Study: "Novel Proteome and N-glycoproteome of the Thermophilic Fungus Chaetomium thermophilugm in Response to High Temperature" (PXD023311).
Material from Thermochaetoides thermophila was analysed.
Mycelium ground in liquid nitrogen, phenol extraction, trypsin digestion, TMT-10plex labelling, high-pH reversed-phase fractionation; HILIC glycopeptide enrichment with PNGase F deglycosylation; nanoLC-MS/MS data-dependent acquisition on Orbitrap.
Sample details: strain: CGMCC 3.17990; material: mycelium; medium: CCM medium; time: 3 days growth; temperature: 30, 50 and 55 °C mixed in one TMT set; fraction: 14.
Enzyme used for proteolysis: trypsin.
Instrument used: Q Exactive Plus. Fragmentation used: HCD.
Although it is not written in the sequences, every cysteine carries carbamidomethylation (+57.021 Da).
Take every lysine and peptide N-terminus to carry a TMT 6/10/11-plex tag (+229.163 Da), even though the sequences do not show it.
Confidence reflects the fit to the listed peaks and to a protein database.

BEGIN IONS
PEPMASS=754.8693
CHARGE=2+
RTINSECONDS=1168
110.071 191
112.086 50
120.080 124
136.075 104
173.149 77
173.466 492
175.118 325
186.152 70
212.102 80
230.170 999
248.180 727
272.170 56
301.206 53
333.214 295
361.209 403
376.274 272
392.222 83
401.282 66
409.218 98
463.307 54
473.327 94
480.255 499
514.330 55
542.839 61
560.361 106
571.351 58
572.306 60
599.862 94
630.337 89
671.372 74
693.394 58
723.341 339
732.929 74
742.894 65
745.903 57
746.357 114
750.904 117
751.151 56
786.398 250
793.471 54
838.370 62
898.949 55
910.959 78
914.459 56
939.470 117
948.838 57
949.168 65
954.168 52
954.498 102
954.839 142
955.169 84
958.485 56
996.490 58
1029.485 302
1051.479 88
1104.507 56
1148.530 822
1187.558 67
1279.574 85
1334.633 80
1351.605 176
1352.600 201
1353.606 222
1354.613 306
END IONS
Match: MPNVDQDTGFR - 99%
Modifications: only the fixed ones
Chemical formula: C61[13C]4H102N17[15N]O21S
Error: -3.4 ppm
Matched intensity: 48%
Source protein: Putative molybdenum ion binding protein (CTHT_0033010, G0S5H8)
Residues: 396-406
Taxon: Chaetomium thermophilum
Explained peaks:
| m/z | ion |
|---|---|
| 112.09 | Imm-R-NH3 |
| 120.08 | Imm-F |
| 175.12 | y1 |
| 230.17 | tag ion |
| 333.21 | a1 |
| 361.21 | b1 |
| 480.26 | y4 |
| 572.31 | b3 |
| 671.37 | b4 |
| 723.34 | y6 |
| 746.36 | parent-NH3(2+) |
| 786.40 | b5 |
| 838.37 | y7 |
| 914.46 | b6 |
| 1029.49 | b7 |
| 1051.48 | y9 |
| 1148.53 | y10 |
| 1187.56 | b9 |
| 1334.63 | b10 |